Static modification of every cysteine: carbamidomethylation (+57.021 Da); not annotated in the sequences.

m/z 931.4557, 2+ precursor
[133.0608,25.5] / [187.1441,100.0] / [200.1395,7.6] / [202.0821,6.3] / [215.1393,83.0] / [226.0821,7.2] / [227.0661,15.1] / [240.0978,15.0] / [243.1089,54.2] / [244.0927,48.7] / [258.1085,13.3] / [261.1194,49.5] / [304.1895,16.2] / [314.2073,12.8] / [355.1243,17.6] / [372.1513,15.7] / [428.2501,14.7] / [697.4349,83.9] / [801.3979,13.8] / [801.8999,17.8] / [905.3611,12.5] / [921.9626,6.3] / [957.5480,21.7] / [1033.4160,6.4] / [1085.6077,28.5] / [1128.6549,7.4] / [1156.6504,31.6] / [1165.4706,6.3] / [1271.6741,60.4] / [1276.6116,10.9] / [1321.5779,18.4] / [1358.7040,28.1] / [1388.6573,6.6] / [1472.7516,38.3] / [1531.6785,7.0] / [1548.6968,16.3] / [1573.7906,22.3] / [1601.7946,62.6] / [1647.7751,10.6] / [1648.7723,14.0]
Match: TIVNIRPYQADSNEQN - secure
Modified residues: none | Calculated mass: 1860.8966 Da | Explained intensity: 91% | Protein match: Phycobilisome 8.9 kDa linker polypeptide, phycocyanin-associated, rod (cpcD, P73202) | Measured neutral mass: 1860.897 Da | Cleavage: one end was not made by the enzyme
Fragment ions: 133.06 -> y1, 187.14 -> a2, 202.08 -> int. SN, 215.14 -> b2, 240.10 -> int. EQ-H2O, 243.11 -> y2-H2O, 244.09 -> y2-NH3, 258.11 -> int. EQ, 261.12 -> y2, 314.21 -> b3, 372.15 -> y3-H2O, 428.25 -> b4, 697.43 -> b6, 801.40 -> b14^2+, 801.90 -> b14^2+ isotope, 905.36 -> y8, 957.55 -> b8, 1085.61 -> b9, 1128.65 -> a10, 1156.65 -> b10, 1165.47 -> y10, 1271.67 -> b11, 1321.58 -> y11, 1358.70 -> b12, 1472.75 -> b13, 1531.68 -> y13-NH3, 1548.70 -> y13, 1573.79 -> a14, 1601.79 -> b14, 1647.78 -> y14, 1648.77 -> y14 isotope

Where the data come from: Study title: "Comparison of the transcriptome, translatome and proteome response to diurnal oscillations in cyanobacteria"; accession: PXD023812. Source organism: Synechocystis sp. PCC 6803 substr. GT-I. The sample: strain: PCC 6803 substrain GT-I; material: cells; medium: BG-11; setting: turbidostat photobioreactor, artificial day-night light regime, 7% CO2. Protein cleavage by trypsin. MS2 spectra: HCD, acquired on Q Exactive HF.